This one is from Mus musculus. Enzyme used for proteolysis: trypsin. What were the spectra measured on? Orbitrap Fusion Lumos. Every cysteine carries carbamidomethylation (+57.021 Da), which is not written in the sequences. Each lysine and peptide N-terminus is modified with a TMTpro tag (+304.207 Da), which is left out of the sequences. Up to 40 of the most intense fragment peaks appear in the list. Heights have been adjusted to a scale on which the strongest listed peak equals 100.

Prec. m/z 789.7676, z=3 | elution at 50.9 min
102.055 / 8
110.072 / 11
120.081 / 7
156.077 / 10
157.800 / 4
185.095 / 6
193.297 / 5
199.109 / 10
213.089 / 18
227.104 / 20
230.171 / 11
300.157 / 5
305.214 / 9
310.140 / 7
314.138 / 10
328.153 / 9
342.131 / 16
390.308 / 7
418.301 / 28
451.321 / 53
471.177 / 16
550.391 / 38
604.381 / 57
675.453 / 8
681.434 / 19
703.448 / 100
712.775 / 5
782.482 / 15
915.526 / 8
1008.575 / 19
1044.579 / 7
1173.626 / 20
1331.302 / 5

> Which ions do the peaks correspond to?
y1 +K (451.32), y2 +V (550.39), y3 +M (681.43), y4 +T (782.48), y6 +PE (1008.58), b1 +L (418.30), b2 +W (604.38), b3 +V (703.45), b5 +PD (915.53), b6 +E (1044.58), b7 +E (1173.63), a1 (390.31), a3 (675.45), internal SP (185.10), internal PE-CO (199.11), internal PD (213.09), internal PE (227.10), internal PET-H2O (310.14), internal SPE (314.14), internal PET (328.15), internal PDE (342.13), internal PDEE (471.18), immonium E (102.06), whole tag (305.21)

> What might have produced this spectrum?
LWVPDEEVSPETMVK
ID confidence: 99%

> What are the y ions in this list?
y1, y2, y3, y4 and y6.

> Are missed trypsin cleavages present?
No.

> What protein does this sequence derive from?
Sister chromatid cohesion protein PDS5 homolog B (Pds5b, Q4VA53), residues 811 to 825.